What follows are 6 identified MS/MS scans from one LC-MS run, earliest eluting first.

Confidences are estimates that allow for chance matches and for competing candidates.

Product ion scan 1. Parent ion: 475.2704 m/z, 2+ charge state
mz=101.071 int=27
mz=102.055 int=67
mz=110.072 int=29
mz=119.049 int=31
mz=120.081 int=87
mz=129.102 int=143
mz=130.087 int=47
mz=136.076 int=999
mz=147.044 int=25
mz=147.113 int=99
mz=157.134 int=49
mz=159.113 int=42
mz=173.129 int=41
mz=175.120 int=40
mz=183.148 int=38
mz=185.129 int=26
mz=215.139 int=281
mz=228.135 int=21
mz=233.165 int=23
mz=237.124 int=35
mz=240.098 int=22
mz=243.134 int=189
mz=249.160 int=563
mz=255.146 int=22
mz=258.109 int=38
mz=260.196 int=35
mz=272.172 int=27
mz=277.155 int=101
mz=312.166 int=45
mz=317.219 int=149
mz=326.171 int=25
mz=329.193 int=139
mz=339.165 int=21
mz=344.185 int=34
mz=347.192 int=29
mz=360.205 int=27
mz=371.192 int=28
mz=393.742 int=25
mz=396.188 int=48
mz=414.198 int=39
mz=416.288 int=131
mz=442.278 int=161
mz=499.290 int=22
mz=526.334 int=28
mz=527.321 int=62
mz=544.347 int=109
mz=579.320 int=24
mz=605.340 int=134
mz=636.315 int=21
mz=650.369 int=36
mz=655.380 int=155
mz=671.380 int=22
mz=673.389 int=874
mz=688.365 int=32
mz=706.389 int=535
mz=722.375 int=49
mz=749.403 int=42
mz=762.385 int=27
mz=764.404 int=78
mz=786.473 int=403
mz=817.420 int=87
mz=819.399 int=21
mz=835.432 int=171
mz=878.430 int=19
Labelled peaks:
m/z 147.11: y1
m/z 260.20: y2
m/z 317.22: y3
m/z 416.29: y4
m/z 544.35: y5
m/z 673.39: y6
m/z 786.47: y7
m/z 393.74: y7 2+
m/z 277.16: b2
m/z 129.10: y1-H2O
m/z 130.09: y1-NH3
m/z 527.32: y5-NH3
m/z 655.38: y6-H2O
m/z 249.16: a2
m/z 215.14: internal-LE-CO
m/z 228.14: internal-QV
m/z 240.10: internal-EQ-H2O
m/z 243.13: internal-LE
m/z 258.11: internal-EQ
m/z 371.19: internal-LEQ
m/z 414.20: internal-EQVG
m/z 101.07: imm Q
m/z 102.06: imm E
m/z 136.08: imm Y
Possible sequences: {"YLEQVGLK": 0.99}

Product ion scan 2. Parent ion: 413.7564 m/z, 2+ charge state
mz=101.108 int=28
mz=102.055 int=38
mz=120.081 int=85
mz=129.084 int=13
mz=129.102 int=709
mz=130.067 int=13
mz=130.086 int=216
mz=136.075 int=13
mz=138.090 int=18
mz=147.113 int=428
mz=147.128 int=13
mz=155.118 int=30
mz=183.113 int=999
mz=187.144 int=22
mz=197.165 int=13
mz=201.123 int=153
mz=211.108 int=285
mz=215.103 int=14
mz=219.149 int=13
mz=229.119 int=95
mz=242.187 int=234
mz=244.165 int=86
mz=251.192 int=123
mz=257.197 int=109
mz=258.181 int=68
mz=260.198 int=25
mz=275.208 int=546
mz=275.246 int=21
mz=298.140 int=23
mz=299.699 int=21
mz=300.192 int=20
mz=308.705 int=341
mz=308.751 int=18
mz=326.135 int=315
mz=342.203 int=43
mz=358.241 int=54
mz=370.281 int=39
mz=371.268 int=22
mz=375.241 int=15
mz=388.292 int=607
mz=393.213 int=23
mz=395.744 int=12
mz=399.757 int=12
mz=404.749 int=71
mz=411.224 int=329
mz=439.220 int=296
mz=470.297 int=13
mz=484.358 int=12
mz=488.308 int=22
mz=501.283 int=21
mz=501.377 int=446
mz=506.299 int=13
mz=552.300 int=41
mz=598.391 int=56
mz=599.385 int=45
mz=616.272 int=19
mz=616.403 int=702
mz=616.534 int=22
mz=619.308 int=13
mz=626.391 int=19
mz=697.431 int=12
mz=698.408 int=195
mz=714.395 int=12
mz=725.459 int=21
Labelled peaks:
m/z 147.11: y1
m/z 275.21: y2
m/z 388.29: y3
m/z 501.38: y4
m/z 251.19: y4 2+
m/z 616.40: y5
m/z 308.71: y5 2+
m/z 358.24: y6 2+
m/z 211.11: b2
m/z 326.14: b3
m/z 439.22: b4
m/z 552.30: b5
m/z 129.10: y1-H2O
m/z 130.09: y1-NH3
m/z 257.20: y2-H2O
m/z 258.18: y2-NH3
m/z 370.28: y3-H2O
m/z 371.27: y3-NH3
m/z 598.39: y5-H2O
m/z 299.70: y5-H2O 2+
m/z 300.19: y5-NH3 2+
m/z 183.11: a2
m/z 298.14: a3
m/z 411.22: a4
m/z 404.75: parent-H2O 2+
m/z 201.12: internal-DL-CO
m/z 215.10: internal-VD
m/z 229.12: internal-DL
m/z 242.19: internal-LK
m/z 342.20: internal-DLL
m/z 470.30: internal-DLLK
m/z 101.11: imm K
Possible sequences: {"(pyro)-QVDLLKK": 0.99}

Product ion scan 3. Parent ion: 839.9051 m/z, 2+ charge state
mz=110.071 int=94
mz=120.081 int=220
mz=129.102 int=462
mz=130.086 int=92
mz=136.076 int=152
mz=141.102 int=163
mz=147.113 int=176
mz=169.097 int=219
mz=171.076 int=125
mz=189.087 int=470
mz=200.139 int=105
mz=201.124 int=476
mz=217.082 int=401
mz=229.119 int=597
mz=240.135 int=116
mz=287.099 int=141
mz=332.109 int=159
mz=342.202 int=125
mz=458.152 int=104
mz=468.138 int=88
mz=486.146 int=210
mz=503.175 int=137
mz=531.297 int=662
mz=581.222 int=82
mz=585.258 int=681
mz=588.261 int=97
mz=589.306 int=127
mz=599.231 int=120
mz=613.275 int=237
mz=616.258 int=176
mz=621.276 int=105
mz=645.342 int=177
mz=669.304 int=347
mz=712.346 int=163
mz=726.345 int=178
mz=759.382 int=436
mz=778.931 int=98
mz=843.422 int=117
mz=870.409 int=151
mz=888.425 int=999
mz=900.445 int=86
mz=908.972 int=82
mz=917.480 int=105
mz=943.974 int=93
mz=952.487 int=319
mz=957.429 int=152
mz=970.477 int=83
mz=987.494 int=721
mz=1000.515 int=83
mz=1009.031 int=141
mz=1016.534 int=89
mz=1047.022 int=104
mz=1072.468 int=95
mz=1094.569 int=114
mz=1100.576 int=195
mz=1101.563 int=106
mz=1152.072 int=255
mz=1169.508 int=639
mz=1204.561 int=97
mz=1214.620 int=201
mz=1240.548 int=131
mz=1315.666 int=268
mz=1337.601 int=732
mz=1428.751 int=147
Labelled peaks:
m/z 613.28: y5
m/z 712.35: y6
m/z 957.43: y8
m/z 1169.51: y10
m/z 585.26: y10 2+
m/z 1240.55: y11
m/z 1337.60: y12
m/z 669.30: y12 2+
m/z 229.12: b2
m/z 342.20: b3
m/z 201.12: a2
m/z 136.08: imm Y
Possible sequences: {"DILPAPDNMVSMYGR": 0.99}

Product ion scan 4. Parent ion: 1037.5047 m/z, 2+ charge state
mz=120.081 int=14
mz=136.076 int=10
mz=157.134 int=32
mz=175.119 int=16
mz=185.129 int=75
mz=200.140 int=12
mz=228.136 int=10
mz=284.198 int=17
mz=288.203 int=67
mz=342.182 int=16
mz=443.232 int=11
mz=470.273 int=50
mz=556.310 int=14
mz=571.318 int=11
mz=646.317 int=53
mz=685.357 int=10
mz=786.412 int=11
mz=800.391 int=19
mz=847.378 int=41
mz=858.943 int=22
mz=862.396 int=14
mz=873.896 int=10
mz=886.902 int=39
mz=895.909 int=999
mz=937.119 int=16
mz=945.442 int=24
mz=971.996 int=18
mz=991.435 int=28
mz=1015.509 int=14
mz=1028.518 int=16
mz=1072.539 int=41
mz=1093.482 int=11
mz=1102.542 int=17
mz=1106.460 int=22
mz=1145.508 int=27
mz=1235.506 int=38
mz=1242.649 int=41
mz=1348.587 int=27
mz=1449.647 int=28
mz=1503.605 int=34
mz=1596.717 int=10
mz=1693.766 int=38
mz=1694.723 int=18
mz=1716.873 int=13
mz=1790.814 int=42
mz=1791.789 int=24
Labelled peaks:
m/z 175.12: y1
m/z 288.20: y2
m/z 646.32: y6
m/z 862.40: y8
m/z 991.44: y9
m/z 1106.46: y10
m/z 1235.51: y11
m/z 1348.59: y12
m/z 1449.65: y13
m/z 1596.72: y14
m/z 1693.77: y15
m/z 847.38: y15 2+
m/z 1790.81: y16
m/z 895.91: y16 2+
m/z 945.44: y17 2+
m/z 185.13: b2
m/z 284.20: b3
m/z 886.90: y16-H2O 2+
m/z 157.13: a2
m/z 342.18: internal-PPF
m/z 443.23: internal-PPFT
m/z 556.31: internal-PPFTI
m/z 685.36: internal-PPFTIE
m/z 120.08: imm F
Possible sequences: {"AIVPPFTIEDETDGGEDLR": 0.99}

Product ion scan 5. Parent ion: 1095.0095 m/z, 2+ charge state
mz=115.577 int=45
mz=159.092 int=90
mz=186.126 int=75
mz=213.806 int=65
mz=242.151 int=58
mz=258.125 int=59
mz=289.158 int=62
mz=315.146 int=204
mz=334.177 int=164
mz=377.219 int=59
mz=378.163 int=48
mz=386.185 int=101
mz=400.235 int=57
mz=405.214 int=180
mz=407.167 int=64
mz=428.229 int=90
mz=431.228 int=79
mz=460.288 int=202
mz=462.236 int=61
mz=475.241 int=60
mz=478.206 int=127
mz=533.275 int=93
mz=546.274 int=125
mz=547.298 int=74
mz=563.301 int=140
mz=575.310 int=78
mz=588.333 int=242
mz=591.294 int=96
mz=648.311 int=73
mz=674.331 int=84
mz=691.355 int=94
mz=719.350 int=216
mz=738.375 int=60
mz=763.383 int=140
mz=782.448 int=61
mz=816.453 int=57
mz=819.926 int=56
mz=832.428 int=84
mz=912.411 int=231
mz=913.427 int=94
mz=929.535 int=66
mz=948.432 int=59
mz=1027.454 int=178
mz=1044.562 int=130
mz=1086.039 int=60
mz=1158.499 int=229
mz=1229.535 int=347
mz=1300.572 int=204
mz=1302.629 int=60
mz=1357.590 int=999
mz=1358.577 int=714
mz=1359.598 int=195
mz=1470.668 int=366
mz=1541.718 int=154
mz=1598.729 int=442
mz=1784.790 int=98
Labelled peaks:
m/z 460.29: y4
m/z 575.31: y5
m/z 738.38: y6
m/z 912.41: y7
m/z 1027.45: y8
m/z 1158.50: y9
m/z 1229.54: y10
m/z 1300.57: y11
m/z 1357.59: y12
m/z 1470.67: y13
m/z 1541.72: y14
m/z 1598.73: y15
m/z 1784.79: y16
m/z 334.18: b3
m/z 405.21: b4
m/z 591.29: b5
m/z 648.31: b6
m/z 719.35: b7
m/z 832.43: b8
m/z 377.22: a4
m/z 563.30: a5
m/z 691.36: a7
m/z 242.15: internal-GIA
m/z 258.13: internal-AW
m/z 315.15: internal-AWG
m/z 386.19: internal-AWGA
m/z 428.23: internal-GIAW
m/z 159.09: imm W
Possible sequences: {"YGIAWGAIGAAMDC[+71.0371]YDTALR": 0.90}

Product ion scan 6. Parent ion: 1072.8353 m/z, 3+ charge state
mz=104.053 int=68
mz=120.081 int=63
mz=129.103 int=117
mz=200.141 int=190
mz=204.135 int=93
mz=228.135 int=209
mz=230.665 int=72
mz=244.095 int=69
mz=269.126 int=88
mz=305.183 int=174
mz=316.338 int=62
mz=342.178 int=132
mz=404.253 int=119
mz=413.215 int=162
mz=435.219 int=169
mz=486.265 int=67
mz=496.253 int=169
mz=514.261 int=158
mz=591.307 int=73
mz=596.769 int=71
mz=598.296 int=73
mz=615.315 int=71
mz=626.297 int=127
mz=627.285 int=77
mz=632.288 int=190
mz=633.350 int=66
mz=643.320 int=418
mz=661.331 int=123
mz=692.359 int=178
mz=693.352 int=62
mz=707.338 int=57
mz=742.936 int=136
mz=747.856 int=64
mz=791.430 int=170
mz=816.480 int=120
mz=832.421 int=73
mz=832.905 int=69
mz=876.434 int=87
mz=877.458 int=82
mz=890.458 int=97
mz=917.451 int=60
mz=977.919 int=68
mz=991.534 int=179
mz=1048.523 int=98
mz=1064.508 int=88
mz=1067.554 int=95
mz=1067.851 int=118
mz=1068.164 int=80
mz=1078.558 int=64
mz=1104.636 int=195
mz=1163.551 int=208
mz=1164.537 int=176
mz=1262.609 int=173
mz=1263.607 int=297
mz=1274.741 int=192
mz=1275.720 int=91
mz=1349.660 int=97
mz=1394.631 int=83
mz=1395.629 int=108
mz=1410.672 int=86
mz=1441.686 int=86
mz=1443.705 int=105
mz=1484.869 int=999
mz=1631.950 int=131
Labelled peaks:
m/z 204.14: y2
m/z 305.18: y3
m/z 404.25: y4
m/z 876.43: y8
m/z 1048.52: y10
m/z 1163.55: y11
m/z 1262.61: y12
m/z 596.77: b10 2+
m/z 632.29: b11 2+
m/z 1394.63: b12
m/z 129.10: y1-H2O
m/z 104.05: imm M
m/z 120.08: imm F
m/z 1395.63: b12 isotope
Possible sequences: {"VDDSKLEEFEAMVAENFVDTADEEVVTGK": 0.90}

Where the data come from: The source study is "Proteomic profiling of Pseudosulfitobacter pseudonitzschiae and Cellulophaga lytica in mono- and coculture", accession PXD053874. Organisms in this study: Cellulophaga lytica and Pseudosulfitobacter pseudonitzschiae. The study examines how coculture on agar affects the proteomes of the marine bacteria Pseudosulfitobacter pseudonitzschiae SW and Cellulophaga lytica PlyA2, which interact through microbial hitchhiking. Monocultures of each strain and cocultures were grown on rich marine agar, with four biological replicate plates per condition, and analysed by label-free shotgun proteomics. The sample: material: cells from agar colonies; medium: RMAR agar (1.2% agar). The sample was digested using trypsin. For these measurements the instrument was Orbitrap Exploris 480 and fragmentation was done by HCD.